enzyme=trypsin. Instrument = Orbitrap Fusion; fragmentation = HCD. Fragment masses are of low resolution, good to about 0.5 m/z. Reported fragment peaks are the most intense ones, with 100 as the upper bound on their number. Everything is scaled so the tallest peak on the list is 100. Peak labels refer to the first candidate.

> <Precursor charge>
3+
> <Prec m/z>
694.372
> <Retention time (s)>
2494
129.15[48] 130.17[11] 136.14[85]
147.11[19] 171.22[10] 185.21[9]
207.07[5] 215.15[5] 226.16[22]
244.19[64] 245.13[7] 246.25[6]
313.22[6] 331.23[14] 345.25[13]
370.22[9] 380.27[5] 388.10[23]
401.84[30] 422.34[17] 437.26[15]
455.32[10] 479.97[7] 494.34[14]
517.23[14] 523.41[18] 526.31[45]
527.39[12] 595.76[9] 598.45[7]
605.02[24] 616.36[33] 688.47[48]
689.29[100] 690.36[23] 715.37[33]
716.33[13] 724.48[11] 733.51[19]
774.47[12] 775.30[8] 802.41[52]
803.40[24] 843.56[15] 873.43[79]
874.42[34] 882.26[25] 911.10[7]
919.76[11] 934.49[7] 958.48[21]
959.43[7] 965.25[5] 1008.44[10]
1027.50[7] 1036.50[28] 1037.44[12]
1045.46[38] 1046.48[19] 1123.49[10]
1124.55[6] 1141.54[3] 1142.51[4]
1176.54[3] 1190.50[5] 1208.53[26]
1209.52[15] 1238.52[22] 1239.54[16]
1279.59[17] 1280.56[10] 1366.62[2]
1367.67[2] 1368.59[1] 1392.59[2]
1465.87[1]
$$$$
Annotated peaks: a1 129.15, y1 147.11, y2-H2O 226.16, y2 244.19, y3-H2O 313.22, y3 331.23, b6²⁺ 345.25, y4-H2O 370.22, y4 388.10, b7²⁺ 401.84, y8²⁺ 422.34, b8²⁺ or b4-H2O 437.26, b4 455.32, y9²⁺ 479.97, y5 517.23, y10²⁺ 523.41, b5 526.31, b5 13C 527.39, y11-H2O²⁺ 595.76, y11²⁺ 605.02, y6 616.36, precursor-H2O³⁺ 688.47, b6 689.29, b6 13C 690.36, y7 715.37, y7 13C 716.33, b13-H2O²⁺ 724.48, b13²⁺ 733.51, b7 802.41, b7 13C 803.40, y8 843.56, b8 873.43, b8 13C 874.42, b17²⁺ 919.76, y9 958.48, y9 13C 959.43, y10-H2O 1027.50, b9 1036.50, b9 13C 1037.44, y10 1045.46, y10 13C 1046.48, b10 1123.49, b10 13C 1124.55, y11-H2O 1190.50, y11 1208.53, y11 13C 1209.52, b11 1238.52, b11 13C 1239.54, y12 1279.59, y12 13C 1280.56, b12 1366.62, y13 1392.59, b13 1465.87
ID: RNALAYLAYSDKVVEGSPK 99%
Modifications: none
Chemical formula: C93H149N25O29
Calculated mass: 2080.0953 Da
Matched intensity: 82%
Bond coverage: 15 of 18
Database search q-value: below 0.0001
Order not fixed by the main ion series: R1-L4